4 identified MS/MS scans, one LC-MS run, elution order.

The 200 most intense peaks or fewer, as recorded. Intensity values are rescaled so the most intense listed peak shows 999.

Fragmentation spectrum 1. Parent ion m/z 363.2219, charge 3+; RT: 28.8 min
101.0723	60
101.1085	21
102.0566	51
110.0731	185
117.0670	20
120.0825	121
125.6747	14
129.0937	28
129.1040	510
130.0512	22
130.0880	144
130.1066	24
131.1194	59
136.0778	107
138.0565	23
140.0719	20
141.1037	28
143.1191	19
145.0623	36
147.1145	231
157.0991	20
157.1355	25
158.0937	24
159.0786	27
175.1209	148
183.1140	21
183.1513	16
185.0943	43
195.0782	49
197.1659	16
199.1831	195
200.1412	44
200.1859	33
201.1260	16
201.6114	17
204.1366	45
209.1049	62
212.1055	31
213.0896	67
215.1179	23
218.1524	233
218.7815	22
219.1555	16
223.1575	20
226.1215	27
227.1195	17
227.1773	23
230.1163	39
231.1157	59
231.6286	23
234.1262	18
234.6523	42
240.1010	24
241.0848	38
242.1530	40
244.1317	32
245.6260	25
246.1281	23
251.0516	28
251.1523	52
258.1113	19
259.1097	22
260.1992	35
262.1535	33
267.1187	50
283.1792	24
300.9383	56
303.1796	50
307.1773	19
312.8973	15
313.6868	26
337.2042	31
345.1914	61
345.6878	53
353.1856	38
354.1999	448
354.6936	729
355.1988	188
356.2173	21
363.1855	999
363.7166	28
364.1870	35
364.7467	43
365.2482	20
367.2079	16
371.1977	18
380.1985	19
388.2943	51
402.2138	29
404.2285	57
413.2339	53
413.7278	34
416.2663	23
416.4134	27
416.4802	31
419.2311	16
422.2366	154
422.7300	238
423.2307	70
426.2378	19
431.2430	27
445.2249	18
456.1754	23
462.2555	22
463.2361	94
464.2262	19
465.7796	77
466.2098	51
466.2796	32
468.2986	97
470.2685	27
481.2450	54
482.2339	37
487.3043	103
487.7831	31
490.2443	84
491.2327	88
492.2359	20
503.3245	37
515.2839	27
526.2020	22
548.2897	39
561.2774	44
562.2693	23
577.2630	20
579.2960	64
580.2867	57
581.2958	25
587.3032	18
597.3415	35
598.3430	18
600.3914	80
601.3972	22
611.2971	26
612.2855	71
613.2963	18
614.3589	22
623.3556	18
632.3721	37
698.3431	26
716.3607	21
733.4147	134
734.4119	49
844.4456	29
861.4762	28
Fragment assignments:
147.11  y1
260.20  y2
388.29  y3
503.32  y4
632.37  y5
733.41  y6
367.21  y6++
861.48  y7
431.24  y7++
487.78  y8++
227.18  b2
129.10  y1-H2O
130.09  y1-NH3
614.36  y5-H2O
844.45  y7-NH3
422.24  y7-H2O++
422.73  y7-NH3++
199.18  a2
101.07  immonium Q
101.11  immonium K
102.06  immonium E
130.11  y1-H2O 13C
200.19  a2 13C
423.23  y7-NH3++ 13C
734.41  y6 13C
Possible identities: {"IIQTEDKLK": "firm, 99%"}
Explained intensity: 24%; Bond coverage: 8 of 8; Species: Leuconostoc gelidum; Measured neutral mass: 1086.644 Da; Order not fixed by the main ion series: none

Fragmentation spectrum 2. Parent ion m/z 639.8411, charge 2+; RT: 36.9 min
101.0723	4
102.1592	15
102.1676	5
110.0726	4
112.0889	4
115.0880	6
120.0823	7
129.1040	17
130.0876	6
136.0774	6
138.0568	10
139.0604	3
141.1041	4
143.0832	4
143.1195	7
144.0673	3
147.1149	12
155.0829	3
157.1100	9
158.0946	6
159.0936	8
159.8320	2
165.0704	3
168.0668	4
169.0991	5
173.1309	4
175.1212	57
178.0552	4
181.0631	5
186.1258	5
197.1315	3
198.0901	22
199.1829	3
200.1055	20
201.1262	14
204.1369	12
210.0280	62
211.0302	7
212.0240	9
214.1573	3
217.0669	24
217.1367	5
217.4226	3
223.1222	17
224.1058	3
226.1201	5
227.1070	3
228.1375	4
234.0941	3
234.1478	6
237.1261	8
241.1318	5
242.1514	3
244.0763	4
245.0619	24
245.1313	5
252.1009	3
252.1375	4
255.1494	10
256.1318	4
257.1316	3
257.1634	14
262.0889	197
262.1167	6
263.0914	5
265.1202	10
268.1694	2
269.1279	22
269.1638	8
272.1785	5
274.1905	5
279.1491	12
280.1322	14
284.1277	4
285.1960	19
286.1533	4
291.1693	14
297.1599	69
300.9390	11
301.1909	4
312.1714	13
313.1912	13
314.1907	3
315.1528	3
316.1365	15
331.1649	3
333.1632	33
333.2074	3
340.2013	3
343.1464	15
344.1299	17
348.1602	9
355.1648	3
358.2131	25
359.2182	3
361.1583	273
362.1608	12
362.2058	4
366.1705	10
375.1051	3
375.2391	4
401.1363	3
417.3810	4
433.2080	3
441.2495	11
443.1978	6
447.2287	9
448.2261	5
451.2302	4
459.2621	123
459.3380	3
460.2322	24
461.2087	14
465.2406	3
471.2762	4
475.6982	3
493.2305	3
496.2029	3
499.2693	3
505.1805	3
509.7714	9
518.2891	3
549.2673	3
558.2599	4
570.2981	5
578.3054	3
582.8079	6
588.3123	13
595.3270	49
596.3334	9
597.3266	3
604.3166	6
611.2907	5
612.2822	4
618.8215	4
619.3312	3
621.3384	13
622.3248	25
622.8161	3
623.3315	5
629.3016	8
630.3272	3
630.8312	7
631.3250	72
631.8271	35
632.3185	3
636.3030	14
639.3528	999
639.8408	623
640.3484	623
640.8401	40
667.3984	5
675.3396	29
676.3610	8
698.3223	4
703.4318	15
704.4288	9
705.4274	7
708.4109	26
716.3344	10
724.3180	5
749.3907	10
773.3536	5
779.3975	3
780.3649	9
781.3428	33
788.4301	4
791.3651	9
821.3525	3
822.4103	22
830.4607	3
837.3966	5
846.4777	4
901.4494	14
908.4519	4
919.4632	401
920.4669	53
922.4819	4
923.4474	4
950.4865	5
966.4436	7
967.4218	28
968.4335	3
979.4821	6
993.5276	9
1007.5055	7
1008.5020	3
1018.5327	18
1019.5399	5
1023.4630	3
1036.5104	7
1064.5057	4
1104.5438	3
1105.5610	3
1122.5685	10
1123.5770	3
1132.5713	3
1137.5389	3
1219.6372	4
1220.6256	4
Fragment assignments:
175.12  y1
272.18  y2
667.40  y7
830.46  y8
993.53  y9
1122.57  y10
286.15  b2
612.28  b4
780.36  b6
837.40  b7
950.49  b8
1007.51  b9
1104.54  b10
157.11  y1-H2O
158.09  y1-NH3
255.15  y2-NH3
312.17  y3-NH3
1105.56  y10-NH3
269.13  b2-NH3
630.83  precursor-H2O++
631.33  precursor-NH3++
639.84  precursor++
112.09  immonium R-NH3
136.08  immonium Y
631.83  precursor-NH3++ 13C
640.35  precursor++ 13C
1008.50  b9 13C
1123.58  y10 13C
Possible identities: {"REYYPAGLGPR": "good, 90%"}
Explained intensity: 31%; Bond coverage: 9 of 10; Species: Leuconostoc gelidum; Measured neutral mass: 1277.668 Da; Order not fixed by the main ion series: P5-A6
Further peaks fit a co-eluting peptide: M(+15.99)NVPFSEPASGK, 2+, precursor 640.31. Ions: y1 147.11, y2 204.14, b2 262.09, y3 291.17, b3 361.16, y4 362.21, y5 459.26, y7 675.34, y8 822.41, y9 919.46, y10 1018.53, y11 1132.57

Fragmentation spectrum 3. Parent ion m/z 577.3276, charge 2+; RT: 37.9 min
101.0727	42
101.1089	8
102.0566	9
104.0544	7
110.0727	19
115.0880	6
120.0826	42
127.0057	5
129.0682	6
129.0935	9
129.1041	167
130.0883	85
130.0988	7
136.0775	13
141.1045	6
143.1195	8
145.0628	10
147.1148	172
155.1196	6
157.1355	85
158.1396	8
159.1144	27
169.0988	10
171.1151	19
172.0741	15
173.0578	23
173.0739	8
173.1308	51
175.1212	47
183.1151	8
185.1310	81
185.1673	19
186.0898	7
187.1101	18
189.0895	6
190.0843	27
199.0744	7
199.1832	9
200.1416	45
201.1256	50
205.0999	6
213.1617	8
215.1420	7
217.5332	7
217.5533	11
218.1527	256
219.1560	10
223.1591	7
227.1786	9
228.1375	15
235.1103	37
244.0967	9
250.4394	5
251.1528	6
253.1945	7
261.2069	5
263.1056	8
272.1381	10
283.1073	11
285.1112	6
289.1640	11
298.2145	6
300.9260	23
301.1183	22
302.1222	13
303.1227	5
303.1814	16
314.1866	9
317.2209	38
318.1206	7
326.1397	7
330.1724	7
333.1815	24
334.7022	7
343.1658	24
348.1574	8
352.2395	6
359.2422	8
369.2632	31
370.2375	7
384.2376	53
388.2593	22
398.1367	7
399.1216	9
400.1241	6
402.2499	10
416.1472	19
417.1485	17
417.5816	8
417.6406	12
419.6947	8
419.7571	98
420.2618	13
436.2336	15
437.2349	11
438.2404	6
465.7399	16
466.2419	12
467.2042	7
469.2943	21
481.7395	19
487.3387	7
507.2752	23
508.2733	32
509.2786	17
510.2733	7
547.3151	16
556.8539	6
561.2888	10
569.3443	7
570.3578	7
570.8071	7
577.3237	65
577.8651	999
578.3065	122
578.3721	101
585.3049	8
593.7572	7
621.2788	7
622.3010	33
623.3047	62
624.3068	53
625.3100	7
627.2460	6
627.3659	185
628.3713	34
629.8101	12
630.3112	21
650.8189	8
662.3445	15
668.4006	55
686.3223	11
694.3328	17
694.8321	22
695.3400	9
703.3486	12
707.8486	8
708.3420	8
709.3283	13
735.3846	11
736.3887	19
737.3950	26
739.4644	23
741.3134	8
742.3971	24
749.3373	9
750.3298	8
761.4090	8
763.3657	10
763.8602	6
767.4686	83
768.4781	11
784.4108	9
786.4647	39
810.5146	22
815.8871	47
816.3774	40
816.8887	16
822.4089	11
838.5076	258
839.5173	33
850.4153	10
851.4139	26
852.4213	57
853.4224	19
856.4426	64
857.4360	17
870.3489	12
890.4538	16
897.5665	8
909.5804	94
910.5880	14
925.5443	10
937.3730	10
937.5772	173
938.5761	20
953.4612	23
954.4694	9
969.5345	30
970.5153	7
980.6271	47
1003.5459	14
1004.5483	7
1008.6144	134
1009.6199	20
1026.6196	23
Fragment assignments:
175.12  y1
303.18  y2
402.25  y3
627.37  y5
314.19  y5++
742.40  y6
856.44  y7
185.13  b2
298.21  b3
384.24  y3-H2O
157.14  a2
577.32  precursor++
101.07  immonium Q
158.14  a2 13C
628.37  y5 13C
Possible identities: {"ALLNDPQVQR": "good, 90%"}
Explained intensity: 12%; Bond coverage: 7 of 9; Measured neutral mass: 1152.641 Da; Order not fixed by the main ion series: A1-L2, P6-Q7
Further peaks fit a co-eluting peptide: VLRPAMVAVAK, 2+, precursor 577.87. Ions: y1 147.11, b2 213.16, y2 218.15, y3 317.22, b3 369.26, y4 388.26, b6 668.40, b7 767.47, y8 786.46, b8 838.51, b9 937.58, b10 1008.61

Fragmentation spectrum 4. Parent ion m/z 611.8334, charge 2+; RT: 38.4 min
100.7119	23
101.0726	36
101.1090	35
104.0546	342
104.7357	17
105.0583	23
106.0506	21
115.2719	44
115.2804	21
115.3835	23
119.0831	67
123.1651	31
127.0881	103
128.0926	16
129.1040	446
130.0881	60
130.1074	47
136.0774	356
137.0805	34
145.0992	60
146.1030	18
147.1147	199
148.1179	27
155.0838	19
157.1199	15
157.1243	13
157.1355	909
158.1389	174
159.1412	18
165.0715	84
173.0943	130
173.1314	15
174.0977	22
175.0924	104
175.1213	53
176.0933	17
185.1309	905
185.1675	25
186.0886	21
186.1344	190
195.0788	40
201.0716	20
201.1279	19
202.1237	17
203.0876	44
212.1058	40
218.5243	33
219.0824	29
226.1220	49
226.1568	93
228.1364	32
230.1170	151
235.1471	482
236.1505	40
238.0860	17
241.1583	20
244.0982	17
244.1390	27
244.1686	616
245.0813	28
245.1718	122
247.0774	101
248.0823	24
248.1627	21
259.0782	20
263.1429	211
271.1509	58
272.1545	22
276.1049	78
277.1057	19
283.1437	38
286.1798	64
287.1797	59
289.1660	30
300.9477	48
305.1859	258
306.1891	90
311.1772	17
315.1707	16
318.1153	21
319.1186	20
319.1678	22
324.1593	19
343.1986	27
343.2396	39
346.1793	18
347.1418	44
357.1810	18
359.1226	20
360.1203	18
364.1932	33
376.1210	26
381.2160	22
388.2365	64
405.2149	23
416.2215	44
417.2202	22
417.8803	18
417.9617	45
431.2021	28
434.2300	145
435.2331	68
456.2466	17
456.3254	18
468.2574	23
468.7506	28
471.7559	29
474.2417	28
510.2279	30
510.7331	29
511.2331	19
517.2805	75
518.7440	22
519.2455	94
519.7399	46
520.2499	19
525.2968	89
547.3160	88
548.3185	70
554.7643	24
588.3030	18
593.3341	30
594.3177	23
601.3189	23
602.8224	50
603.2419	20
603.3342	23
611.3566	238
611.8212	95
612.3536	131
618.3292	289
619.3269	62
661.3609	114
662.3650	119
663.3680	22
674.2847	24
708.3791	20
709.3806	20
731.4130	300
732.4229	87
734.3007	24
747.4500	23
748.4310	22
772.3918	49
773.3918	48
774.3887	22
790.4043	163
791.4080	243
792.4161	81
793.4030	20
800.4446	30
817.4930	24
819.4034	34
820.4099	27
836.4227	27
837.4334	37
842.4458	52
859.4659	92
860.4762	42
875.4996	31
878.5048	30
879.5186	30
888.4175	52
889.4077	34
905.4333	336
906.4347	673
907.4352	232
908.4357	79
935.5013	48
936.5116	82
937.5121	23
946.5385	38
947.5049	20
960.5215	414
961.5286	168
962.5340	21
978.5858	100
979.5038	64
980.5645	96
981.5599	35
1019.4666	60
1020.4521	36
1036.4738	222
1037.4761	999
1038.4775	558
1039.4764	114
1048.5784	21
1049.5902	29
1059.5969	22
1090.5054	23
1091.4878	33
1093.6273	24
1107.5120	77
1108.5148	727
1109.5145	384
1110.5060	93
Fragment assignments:
175.12  y1
289.17  y2
388.24  y3
517.28  y4
618.33  y5
731.41  y6
960.52  y8
1059.60  y9
263.14  b2
364.19  b3
842.45  y7-NH3
471.76  y8-H2O++
346.18  b3-H2O
474.24  b4-H2O
235.15  a2
602.82  precursor-H2O++
101.07  immonium Q
136.08  immonium Y
137.08  immonium Y 13C
236.15  a2 13C
619.33  y5 13C
732.42  y6 13C
961.53  y8 13C
962.53  y8 13C2
Possible identities: {"YVTQLTEVNR": "firm, 99%"}
Explained intensity: 16%; Bond coverage: 9 of 9; Species: Leuconostoc gelidum; Measured neutral mass: 1221.652 Da; Order not fixed by the main ion series: none
Further peaks fit a co-eluting peptide: IAMDENLEGTK, 2+, precursor 610.80. Ions: y1 147.11, b2 185.13, y2 248.16, y3 305.19, b4 431.20, y4 434.23, y5 547.32, y6 661.36, y7 790.40, y8 905.43, y9 1036.47, y10 1107.51

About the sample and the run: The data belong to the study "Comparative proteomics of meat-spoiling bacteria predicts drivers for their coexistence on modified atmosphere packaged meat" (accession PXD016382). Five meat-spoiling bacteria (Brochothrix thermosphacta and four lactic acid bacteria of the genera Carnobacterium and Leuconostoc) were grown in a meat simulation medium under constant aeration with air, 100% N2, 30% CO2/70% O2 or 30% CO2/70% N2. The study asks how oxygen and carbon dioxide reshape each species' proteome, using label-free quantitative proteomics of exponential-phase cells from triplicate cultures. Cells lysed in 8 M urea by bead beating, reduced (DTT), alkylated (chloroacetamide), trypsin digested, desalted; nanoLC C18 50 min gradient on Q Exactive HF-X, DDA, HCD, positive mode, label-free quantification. Sample conditions: material: bacterial cells; medium: meat simulation medium; time: exponential growth phase. The proteins were cleaved with trypsin. Tandem mass spectra were obtained on Q Exactive HF-X by means of HCD fragmentation.